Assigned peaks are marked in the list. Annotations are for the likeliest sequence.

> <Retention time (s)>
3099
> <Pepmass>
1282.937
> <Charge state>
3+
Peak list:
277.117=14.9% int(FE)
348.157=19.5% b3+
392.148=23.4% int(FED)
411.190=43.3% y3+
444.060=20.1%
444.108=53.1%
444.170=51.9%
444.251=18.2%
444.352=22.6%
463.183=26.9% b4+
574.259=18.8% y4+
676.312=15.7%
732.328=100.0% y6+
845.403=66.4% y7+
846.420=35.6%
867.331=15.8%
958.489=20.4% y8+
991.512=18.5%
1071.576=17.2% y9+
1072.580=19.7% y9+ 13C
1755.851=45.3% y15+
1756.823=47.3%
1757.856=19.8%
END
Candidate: AFEDLETDDFTTATGHINLPENSQELLLGTYM[Dioxidation]TK
Match confidence: less likely, 35%

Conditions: The sample was obtained from Homo sapiens. Recorded for this sample: strain: Flp-In T-REx HEK293; material: cell lysate; genotype: stable expression of EGFP-CALCOCO1; treatment: bait: EGFP-CALCOCO1; extract: GFP immunoprecipitate. Digestion of the proteins employed trypsin. Spectra from Q Exactive, fragmentation method HCD.